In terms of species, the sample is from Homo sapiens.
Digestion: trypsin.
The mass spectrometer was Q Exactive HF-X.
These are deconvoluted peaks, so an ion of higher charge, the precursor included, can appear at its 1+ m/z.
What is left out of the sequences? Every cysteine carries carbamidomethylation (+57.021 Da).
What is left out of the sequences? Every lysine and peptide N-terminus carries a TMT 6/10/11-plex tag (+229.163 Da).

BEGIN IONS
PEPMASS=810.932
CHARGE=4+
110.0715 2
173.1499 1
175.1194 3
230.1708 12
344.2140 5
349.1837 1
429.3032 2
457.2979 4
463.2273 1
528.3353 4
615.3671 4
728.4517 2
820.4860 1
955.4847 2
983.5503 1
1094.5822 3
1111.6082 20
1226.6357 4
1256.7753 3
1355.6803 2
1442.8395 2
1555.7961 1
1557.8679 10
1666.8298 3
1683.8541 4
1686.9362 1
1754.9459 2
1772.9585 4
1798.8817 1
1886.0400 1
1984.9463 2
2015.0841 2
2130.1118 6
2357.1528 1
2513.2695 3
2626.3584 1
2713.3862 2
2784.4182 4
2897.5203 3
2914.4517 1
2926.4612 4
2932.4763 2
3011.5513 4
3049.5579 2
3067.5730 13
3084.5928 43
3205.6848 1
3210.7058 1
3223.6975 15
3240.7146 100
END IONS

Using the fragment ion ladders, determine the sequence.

A neutral mass of 3239.699 Da follows from the precursor at m/z 810.932 with charge 4+.

y ions in order from the C-terminus, measured from water plus a proton (19.018):
y1 175.1194: +156.1016 = R
y3 349.1837: +174.0643 = maybe S + S
y4 463.2273: +114.0436 = N
y5 820.4860: +357.2587 = K(+229.16)
y6 983.5503: +163.0643 = Y
y7 1111.6082: +128.0579 = Q
y8 1226.6357: +115.0275 = D
y9 1355.6803: +129.0446 = E
y11 1555.7961: +200.1158 = maybe L/I + S, or T + V; order not shown
y12 1683.8541: +128.0580 = Q
y13 1798.8817: +115.0276 = D
y(n) 1984.9463: +186.0646 = maybe W, or A + D, or E + G; order not shown
y(n) 2513.2695: +528.3232 = a gap, left open
y(n) 2626.3584: +113.0889 = L/I
y(n) 2713.3862: +87.0278 = S
y(n) 2784.4182: +71.0320 = A
y(n) 2897.5203: +113.1021 = L/I
Difference between MH+ and the last y ion: 343.19 = N with the terminal +229.16

b series from the N-terminal end, starting value H+ (1.007):
b1 344.2140: +343.2067 = N with the terminal +229.16
b2 457.2979: +113.0839 = L/I
b3 528.3353: +71.0374 = A
b4 615.3671: +87.0318 = S
b5 728.4517: +113.0846 = L/I
b(n) 1256.7753: +528.3236 = a gap, left open
b(n) 1442.8395: +186.0642 = maybe W, or A + D, or E + G; order not shown
b(n) 1557.8679: +115.0284 = D
b(n) 1772.9585: +215.0906 = maybe N + T, or Q + S; order not shown
b(n) 1886.0400: +113.0815 = L/I
b(n) 2015.0841: +129.0441 = E
b(n) 2130.1118: +115.0277 = D

Between the cleavages of b 1772.9585 and y 1555.7961, by the precursor mass: 87.04 = S

The steps fix NLASL<gap 528.3236><gap 186.0642>DQSLEDQYKN<gap 174.0643>R, where a mass stands for residues that they leave open. Each L may be isoleucine.

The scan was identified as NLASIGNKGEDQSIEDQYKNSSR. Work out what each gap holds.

- GNK(tmt): calculated 528.322, observed 528.3236
- GE: calculated 186.064, observed 186.0642
- SS: calculated 174.064, observed 174.0643
Whole peptide: calculated 3239.699 Da, measured 3239.699.

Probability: 99%
Ion assignments: 175.12 y1; 349.18 y3; 463.23 y4; 820.49 y5; 983.55 y6; 1111.61 y7; 1226.64 y8; 1355.68 y9; 1555.80 y11; 1683.85 y12; 1798.88 y13; 1984.95 y15; 2513.27 y18; 2626.36 y19; 2713.39 y20; 2784.42 y21; 2897.52 y22; 344.21 b1; 457.30 b2; 528.34 b3; 615.37 b4; 728.45 b5; 1256.78 b8; 1442.84 b10; 1557.87 b11; 1772.96 b13; 1886.04 b14; 2015.08 b15; 2130.11 b16; 1094.58 y7-NH3; 1666.83 y12-NH3; 1754.95 b13-H2O; 3049.56 b22-NH3; 429.30 a2; 3240.71 precursor; 230.17 intact tag